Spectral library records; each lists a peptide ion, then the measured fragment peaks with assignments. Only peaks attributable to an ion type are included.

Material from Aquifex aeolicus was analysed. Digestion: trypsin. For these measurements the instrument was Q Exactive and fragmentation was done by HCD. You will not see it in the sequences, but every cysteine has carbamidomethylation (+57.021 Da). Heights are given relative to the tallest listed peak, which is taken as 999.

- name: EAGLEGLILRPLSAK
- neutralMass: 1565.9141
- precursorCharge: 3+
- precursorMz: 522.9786
|Peak m/z|Intensity|Ion|
|:-:|:-:|:-:|
|171.1130|146|internal GL|
|173.0921|291|a2|
|183.0763|236|b2-H2O|
|187.0710|63|internal EG|
|201.0870|63|b2|
|201.1227|90|y2-NH3|
|215.1387|87|internal LE-CO|
|218.1490|75|y2|
|240.0973|48|b3-H2O|
|243.1342|59|internal LE|
|258.1081|56|b3|
|300.1556|131|internal GLE|
|305.1819|89|y3|
|353.1824|77|b4-H2O|
|392.7548|47|y7 2+|
|449.2978|136|y8 2+|
|505.8403|107|y9 2+|
|515.3184|133|y5|
|534.3500|908|y10 2+|
|589.8664|327|y11-H2O 2+|
|598.8709|999|y11 2+|
|655.4122|83|y12 2+|
|671.4195|95|y6|
|683.9239|225|y13 2+|
|719.4430|50|y14 2+|
|719.9465|61|y14 2+ 13C|
|767.4834|37|y7-NH3|
|784.5034|289|y7|
|897.5841|233|y8|
|1010.6699|50|y9|
|1067.6912|129|y10|
|1196.7306|45|y11|
END
Probability correct: 99%

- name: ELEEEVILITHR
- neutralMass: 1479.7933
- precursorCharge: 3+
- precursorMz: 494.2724
|Peak m/z|Intensity|Ion|
|:-:|:-:|:-:|
|175.1189|469|y1|
|215.1385|578|a2|
|225.1233|277|b2-H2O|
|243.1338|225|b2|
|312.1800|165|y2|
|354.1676|134|b3-H2O|
|358.1621|215|internal EEV|
|370.1255|222|internal EEE-H2O|
|372.1768|153|b3|
|388.1369|153|internal EEE|
|413.2257|743|y3|
|426.2762|165|y7 2+|
|526.3107|749|y4|
|555.3190|164|y9 2+|
|639.3948|999|y5|
|752.4764|574|y6|
|851.5430|149|y7|
END
Probability correct: 99%